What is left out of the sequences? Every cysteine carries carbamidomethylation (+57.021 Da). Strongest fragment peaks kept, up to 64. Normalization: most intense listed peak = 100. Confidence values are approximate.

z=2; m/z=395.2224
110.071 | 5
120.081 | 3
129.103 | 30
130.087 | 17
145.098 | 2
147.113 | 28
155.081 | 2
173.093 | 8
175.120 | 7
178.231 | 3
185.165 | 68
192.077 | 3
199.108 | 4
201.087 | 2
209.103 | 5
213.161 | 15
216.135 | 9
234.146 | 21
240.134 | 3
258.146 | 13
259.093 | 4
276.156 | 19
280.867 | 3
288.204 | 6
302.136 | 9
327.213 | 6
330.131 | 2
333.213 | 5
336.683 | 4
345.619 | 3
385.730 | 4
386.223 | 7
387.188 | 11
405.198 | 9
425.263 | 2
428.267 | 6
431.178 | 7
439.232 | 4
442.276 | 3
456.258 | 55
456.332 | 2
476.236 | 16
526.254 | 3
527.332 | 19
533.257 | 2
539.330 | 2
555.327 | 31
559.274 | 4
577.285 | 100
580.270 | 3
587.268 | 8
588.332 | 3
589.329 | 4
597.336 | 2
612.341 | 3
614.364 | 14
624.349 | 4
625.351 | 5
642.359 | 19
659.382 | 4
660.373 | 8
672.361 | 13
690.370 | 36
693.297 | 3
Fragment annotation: {"y1": 147.113, "y2": 276.156, "y3": 405.198, "y4": 476.236, "y5": 577.285, "y6": 690.370, "b2": 213.161, "y1-H2O": 129.103, "y1-NH3": 130.087, "y2-H2O": 258.146, "y3-H2O": 387.188, "y5-H2O": 559.274, "y6-H2O": 672.361, "y6-H2O++": 336.683, "a2": 185.165, "int. TA-CO": 145.098, "int. TA-H2O": 155.081, "int. TA": 173.093, "int. AE": 201.087, "int. EE": 259.093, "int. TAE": 302.136, "int. AEE": 330.131, "int. TAEE": 431.178}
Best candidate: VLTAEEK
Confidence: 0.99
Precursor mass error: +2.9 ppm
Cleavages seen: 6 of 6

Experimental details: The analysed material came from Mus musculus. Sample conditions: strain: MIN6; material: small extracellular vesicles from beta cells. Protein digestion was performed with trypsin. MS instrument: Orbitrap Fusion Lumos | fragmentation: HCD.